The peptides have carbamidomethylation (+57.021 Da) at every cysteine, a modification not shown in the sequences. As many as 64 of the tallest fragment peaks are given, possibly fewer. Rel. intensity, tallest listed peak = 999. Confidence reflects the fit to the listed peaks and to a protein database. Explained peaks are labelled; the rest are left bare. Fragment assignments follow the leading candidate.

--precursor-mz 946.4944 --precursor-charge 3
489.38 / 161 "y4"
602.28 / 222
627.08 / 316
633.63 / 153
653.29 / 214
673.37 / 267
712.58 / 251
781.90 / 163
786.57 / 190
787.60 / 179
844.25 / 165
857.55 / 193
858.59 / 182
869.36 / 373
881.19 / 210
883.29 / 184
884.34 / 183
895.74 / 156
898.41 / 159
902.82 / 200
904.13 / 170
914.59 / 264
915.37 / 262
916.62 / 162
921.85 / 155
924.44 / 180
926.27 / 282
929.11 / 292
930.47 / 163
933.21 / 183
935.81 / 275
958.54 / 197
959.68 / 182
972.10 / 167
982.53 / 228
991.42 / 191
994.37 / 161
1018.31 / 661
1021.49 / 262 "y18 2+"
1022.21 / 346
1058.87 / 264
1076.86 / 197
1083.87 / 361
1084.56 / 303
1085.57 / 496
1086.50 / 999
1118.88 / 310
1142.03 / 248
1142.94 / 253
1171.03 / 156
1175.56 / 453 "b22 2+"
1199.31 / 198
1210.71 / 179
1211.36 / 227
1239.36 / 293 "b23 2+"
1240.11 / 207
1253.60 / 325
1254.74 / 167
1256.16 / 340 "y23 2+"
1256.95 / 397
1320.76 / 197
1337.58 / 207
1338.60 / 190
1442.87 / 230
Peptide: VLNLSNGVEETVSPENVWNGIPKVDK
Probability: 60%
Measured neutral mass: 2836.461 Da

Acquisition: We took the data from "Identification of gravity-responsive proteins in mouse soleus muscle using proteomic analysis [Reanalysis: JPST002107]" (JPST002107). The specimen is from Mus musculus. Sample conditions: strain: C57BL/6J; material: soleus muscle; treatment: hypergravity. For digestion, trypsin was used. Data were collected on LTQ Orbitrap Elite. Fragments were measured at unit resolution, so match them within 0.5 m/z.